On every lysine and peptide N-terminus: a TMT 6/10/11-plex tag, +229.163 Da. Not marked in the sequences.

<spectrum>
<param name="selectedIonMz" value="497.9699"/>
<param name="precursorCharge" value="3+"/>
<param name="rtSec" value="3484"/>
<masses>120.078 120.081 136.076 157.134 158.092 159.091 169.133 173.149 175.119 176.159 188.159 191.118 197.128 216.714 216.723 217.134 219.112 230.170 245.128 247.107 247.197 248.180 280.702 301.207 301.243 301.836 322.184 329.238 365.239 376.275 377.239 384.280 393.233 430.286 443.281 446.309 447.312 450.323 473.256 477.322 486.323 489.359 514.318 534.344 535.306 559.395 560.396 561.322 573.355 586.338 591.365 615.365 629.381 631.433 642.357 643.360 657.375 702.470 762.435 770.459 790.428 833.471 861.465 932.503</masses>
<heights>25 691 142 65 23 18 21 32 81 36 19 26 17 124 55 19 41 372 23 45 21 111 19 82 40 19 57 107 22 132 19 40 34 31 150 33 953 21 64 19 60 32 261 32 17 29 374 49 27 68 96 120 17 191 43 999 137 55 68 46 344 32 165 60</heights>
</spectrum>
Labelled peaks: 120.08 -> immonium F, 191.12 -> internal FA-CO, 219.11 -> internal FA, 230.17 -> tag ion, 280.70 -> y3++, 301.24 -> a1, 329.24 -> b1, 430.29 -> y2-NH3, 443.28 -> b2, 447.31 -> y2, 486.32 -> a3, 514.32 -> b3, 560.40 -> y3, 615.37 -> a4, 631.43 -> y4, 643.36 -> b4, 702.47 -> y5, 762.44 -> a5, 790.43 -> b5, 833.47 -> a6, 861.47 -> b6, 932.50 -> b7
Potential peptides:
1. VNAEFAALKA, almost certain
PTMs: only the fixed ones; Chemical formula: C63[13C]8H116N14[15N]2O18; Calculated mass: 1490.8863 Da; Precursor error: +1.1 ppm; Share of listed intensity explained: 72%; Cleavages seen: 8 of 9; From protein: Paramyosin (A0A286QYA2); Protein positions: 286-295; Termini: one end was not made by the enzyme

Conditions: The origin of the sample is Haliotis discus hannai. The enzyme used for digestion was trypsin. Note that the data were acquired on LTQ FT with HCD fragmentation.